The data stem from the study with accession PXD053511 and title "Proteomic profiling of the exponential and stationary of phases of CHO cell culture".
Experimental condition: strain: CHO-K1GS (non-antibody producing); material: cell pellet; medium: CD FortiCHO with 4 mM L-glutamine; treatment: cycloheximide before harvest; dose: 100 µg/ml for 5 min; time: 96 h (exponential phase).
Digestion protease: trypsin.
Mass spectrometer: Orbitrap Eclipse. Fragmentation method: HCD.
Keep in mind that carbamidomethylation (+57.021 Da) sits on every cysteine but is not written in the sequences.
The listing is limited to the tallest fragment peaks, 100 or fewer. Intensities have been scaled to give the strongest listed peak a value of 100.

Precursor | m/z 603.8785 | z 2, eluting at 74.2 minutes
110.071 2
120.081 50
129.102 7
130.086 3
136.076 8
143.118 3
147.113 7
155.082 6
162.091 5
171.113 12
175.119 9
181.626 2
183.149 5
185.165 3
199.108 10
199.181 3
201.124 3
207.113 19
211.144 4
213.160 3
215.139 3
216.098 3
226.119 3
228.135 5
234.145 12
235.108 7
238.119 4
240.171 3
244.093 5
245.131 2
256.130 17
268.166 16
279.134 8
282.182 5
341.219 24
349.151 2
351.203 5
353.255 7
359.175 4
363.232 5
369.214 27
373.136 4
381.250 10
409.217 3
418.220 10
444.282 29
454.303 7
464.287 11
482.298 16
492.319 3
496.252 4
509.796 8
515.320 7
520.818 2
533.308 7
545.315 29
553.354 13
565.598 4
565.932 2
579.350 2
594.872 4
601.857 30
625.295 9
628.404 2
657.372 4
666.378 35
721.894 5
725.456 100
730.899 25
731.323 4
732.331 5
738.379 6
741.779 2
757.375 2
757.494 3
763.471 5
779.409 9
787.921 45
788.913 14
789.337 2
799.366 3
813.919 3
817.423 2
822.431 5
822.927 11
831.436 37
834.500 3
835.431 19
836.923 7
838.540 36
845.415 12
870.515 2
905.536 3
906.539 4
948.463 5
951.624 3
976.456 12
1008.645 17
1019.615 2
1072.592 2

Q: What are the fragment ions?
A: y(1) +K = 147.113, y(2) +S = 234.145, y(4) +PI = 444.282, y(5) +A = 515.320, y(6) +L = 628.404, y(7) +P = 725.456, y(7)++ = 363.232, y(8) +I = 838.540, y(9) +I = 951.624, y(10) +G = 1008.645, y(11)++ +P = 553.354, b(2) +TP = 199.108, b(3) +G = 256.130, b(4) +I = 369.214, b(5) +I = 482.298, b(6) +P = 579.350, b(8) +LA = 763.471, y(1)-H2O = 129.102, y(1)-NH3 = 130.086, b(3)-H2O = 238.119, b(4)-H2O = 351.203, b(5)-H2O = 464.287, a(2) = 171.113, a(3) = 228.135, a(4) = 341.219, a(5) = 454.303, prec-H2O++ = 594.872, int. PGI = 268.166, int. PLA = 282.182, int. PGII = 381.250, int. PLAPI = 492.319

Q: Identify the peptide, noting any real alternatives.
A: TPGIIPLAPISK [secure, 99%]
Likely interfering peptide: SFPRDELMPLESAYR, 3+, precursor 604.30. Ions: y(1) = 175.119, b(2) = 235.108, y(3) = 409.217, y(4) = 496.252, y(5) = 625.295, b(6) = 732.331, y(6) = 738.379, y(7) = 835.431, b(7) = 845.415, b(8) = 976.456